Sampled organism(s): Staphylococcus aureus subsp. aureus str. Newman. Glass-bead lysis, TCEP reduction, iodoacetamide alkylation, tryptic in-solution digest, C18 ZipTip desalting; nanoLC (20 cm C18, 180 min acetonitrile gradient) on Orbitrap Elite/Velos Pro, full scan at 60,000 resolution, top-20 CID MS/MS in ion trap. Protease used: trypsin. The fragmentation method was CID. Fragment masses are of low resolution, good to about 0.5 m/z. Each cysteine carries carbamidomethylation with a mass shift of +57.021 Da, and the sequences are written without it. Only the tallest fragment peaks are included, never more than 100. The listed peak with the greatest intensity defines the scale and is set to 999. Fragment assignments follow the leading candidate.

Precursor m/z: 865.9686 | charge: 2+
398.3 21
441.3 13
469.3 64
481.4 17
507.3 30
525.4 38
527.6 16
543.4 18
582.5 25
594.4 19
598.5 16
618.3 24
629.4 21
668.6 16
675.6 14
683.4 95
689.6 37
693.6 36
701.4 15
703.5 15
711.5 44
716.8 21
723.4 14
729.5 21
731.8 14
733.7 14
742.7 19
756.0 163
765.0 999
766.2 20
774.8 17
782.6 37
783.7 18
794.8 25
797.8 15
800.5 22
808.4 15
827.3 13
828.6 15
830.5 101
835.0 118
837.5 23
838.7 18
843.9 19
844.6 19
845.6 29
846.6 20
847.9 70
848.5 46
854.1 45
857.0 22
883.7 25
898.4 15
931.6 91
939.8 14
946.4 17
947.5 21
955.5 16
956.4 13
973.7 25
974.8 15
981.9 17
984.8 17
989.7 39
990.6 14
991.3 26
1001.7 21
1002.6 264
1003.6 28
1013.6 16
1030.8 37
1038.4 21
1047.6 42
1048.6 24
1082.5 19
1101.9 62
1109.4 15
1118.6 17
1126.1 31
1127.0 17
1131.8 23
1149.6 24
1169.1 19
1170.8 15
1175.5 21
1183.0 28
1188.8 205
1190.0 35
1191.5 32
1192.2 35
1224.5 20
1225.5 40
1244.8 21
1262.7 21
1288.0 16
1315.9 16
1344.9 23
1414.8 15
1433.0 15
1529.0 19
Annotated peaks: 765.0 -> y15++ | 1002.6 -> y9 | 1188.8 -> y11 | 756.0 -> y15-H2O++ | 830.5 -> y7 | 683.4 -> y6 | 931.6 -> y8 | 469.3 -> y4 | 711.5 -> b8-H2O | 525.4 -> b6-H2O | 782.6 -> b9-H2O | 1003.6 -> y9 isotope | 582.5 -> y5 | 1149.6 -> b12 | 1048.6 -> b11 | 1344.9 -> y13 | 800.5 -> b9 | 1244.8 -> b13-H2O | 1262.7 -> b13 | 398.3 -> y3 | 729.5 -> b8 | 783.7 -> b9-H2O isotope
Candidate: TTPSGVSVATFTLAVNR[Label:13C(6)15N(4)] - very high
Molecular formula: C69[13C]6H125N17[15N]4O25
Backbone bonds with an ion: 10 of 16
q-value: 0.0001
Neutral mass: 1729.923 Da